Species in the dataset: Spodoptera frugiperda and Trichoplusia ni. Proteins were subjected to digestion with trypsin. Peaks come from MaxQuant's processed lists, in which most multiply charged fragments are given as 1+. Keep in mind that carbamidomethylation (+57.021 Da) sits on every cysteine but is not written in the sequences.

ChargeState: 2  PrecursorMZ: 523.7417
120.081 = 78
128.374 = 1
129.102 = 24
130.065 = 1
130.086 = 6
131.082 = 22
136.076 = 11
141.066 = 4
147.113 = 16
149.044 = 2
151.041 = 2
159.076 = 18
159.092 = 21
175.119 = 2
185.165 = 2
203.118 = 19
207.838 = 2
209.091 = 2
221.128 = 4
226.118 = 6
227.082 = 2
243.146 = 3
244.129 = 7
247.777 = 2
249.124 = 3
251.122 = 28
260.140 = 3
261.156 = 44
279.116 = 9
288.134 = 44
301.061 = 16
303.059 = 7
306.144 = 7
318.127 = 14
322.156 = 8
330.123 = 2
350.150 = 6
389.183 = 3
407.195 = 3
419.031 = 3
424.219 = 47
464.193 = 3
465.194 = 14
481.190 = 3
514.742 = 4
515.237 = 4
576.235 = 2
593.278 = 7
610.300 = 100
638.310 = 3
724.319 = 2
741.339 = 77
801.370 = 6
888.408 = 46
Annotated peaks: 147.113 (y(1)+ +K); 261.156 (y(2)+ +N); 424.219 (y(3)+ +Y); 610.300 (y(4)+ +W); 741.339 (y(5)+ +M); 888.408 (y(6)+ +F); 159.076 (b(2)+ +GT); 306.144 (b(3)+ +F); 129.102 (y(1)-H2O+); 130.086 (y(1)-NH3+); 243.146 (y(2)-H2O+); 244.129 (y(2)-NH3+); 407.195 (y(3)-NH3+); 593.278 (y(4)-NH3+); 724.319 (y(5)-NH3+); 141.066 (b(2)-H2O+); 288.134 (b(3)-H2O+); 131.082 (a(2)+); 514.742 (parent-H2O++); 221.128 (int TF-CO); 249.124 (int TF); 251.122 (int FM-CO); 279.116 (int FM); 318.127 (int MW); 322.156 (int WY-CO); 350.150 (int WY); 464.193 (int WYN); 465.194 (int FMW); 481.190 (int MWY); 120.081 (immonium F); 136.076 (immonium Y); 159.092 (immonium W)
Possible identities:
1. GTFMWYNK, 99%
PTMs: none | Theoretical neutral mass: 1045.4691 Da | Mass error: -0.3 ppm | Matched intensity: 88% | Bonds covered: 6 of 7 | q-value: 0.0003 | Protein's organism: Trichoplusia ni | Residues the ladder does not order: G1-T2